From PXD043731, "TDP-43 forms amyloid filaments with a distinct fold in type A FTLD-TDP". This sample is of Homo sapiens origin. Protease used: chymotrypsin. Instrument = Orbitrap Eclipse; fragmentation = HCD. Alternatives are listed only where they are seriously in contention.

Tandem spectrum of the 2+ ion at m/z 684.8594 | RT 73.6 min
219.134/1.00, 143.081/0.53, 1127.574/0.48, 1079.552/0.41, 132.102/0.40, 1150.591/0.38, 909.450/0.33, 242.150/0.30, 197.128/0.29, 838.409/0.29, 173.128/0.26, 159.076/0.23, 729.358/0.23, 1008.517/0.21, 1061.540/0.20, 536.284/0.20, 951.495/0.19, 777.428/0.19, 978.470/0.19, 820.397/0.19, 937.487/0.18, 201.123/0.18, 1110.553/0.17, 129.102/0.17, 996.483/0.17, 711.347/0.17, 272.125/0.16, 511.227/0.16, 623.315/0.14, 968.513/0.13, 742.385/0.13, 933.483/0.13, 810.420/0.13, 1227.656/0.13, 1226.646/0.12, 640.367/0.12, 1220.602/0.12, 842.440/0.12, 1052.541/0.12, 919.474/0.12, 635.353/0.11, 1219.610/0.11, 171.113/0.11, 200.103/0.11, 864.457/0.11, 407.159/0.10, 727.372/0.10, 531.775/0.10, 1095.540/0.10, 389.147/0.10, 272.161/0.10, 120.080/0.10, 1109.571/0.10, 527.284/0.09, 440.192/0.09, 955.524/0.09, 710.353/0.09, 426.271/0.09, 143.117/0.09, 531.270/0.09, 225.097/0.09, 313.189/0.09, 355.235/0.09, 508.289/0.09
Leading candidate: AAVGDLLHSSQASL (prob. 99%)
Modified residues: none; Chemical formula: C58H97N17O21; Theoretical neutral mass: 1367.7045 Da; Bond coverage: 11 of 13; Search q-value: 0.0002; Precursor neutral mass: 1367.704 Da
Marked peaks:
  132.102 y1+
  219.134 y2+
  729.358 y7+
  842.440 y8+
  955.524 y9+
  1127.574 y11+
  1226.646 y12+
  143.081 b2+
  242.150 b3+
  527.284 b6+
  640.367 b7+
  777.428 b8+
  864.457 b9+
  951.495 b10+
  1079.552 b11+
  1150.591 b12+
  201.123 y2-H2O+
  272.161 y3-H2O+
  711.347 y7-H2O+
  1052.541 y10-H2O+
  1109.571 y11-H2O+
  1110.553 y11-NH3+
  933.483 b10-H2O+
  1061.540 b11-H2O+
  531.270 b11-H2O++
  1219.610 b13-H2O+
  1220.602 b13-NH3+
  143.117 internal-AV-CO
  159.076 internal-AS
  171.113 internal-AV
  200.103 internal-QA
  225.097 internal-HS
  272.125 internal-VGD
  440.192 internal-HSSQ
  531.775 b11-H2O++ isotope
  1227.656 y12+ isotope